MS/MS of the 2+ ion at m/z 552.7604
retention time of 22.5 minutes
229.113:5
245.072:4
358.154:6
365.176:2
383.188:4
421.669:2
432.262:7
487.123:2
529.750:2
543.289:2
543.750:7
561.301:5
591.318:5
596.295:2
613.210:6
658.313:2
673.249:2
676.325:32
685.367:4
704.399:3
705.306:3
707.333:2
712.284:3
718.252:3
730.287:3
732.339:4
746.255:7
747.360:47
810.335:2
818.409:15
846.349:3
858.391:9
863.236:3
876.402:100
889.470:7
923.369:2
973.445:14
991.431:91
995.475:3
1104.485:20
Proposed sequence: LDEADEWVK - 99%
Theoretical neutral mass: 1103.5135 Da
Error: -6.6 ppm
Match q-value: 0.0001
Protein: Tetratricopeptide repeat domain containing protein (PDIGIT_LOCUS6816, A0A9W4UFI2)
Protein positions: 166-174
Protein's organism: Periconia digitata
Order not shown by the fragments: W7-K9
Peaks accounted for:
* 229.113 = b2
* 358.154 = b3
* 365.176 = y6-H2O++
* 432.262 = y3
* 543.289 = y4-H2O
* 543.750 = prec-H2O++
* 561.301 = y4
* 658.313 = y5-H2O
* 676.325 = y5
* 747.360 = y6
* 858.391 = y7-H2O
* 876.402 = y7
* 991.431 = y8

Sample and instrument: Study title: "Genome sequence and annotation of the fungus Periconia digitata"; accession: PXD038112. Origin (species): Periconia digitata. Experimental condition: strain: Y3 (CNCM I-4278); material: mycelium. Proteolysis was carried out with trypsin. The data come from timsTOF Pro.